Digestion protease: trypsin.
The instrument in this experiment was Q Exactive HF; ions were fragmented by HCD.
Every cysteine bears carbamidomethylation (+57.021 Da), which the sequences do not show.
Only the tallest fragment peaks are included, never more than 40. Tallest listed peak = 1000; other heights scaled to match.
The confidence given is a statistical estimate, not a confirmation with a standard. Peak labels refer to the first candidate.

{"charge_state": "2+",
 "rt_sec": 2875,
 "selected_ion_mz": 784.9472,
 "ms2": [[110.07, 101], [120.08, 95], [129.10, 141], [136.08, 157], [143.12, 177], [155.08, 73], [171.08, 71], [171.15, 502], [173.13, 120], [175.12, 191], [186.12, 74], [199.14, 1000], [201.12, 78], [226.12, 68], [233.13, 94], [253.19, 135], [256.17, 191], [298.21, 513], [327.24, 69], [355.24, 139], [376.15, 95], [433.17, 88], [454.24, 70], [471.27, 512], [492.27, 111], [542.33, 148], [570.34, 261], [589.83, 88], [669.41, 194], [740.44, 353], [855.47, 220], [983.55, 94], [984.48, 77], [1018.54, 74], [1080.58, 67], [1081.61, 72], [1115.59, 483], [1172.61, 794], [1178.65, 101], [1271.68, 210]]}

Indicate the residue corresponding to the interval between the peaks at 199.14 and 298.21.
Delta = 99.07; match: valine (V) (residue mass 99.07).

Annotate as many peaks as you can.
{"y1 +R": 175.12, "y5": 471.27, "y6 +V": 570.34, "y7 +V": 669.41, "y8 +A": 740.44, "y9 +D": 855.47, "y10 +Y": 1018.54, "y11 +P": 1115.59, "y12 +G": 1172.61, "y13 +V": 1271.68, "b2 +VV": 199.14, "b3 +V": 298.21, "y5-NH3": 454.24, "a2": 171.15, "int GP": 155.08, "int PAG": 226.12, "int VVG": 256.17, "int VVVG": 355.24, "int PYD": 376.15, "int GPYD": 433.17, "immonium Y": 136.08}

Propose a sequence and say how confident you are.
VVVVGPYDAVVPAGAR (confidence 0.99)

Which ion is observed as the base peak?
m/z 199.14 = b2; the first 2 residues (VV), charge 1+.

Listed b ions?
b2 and b3.

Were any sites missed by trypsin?
There are none.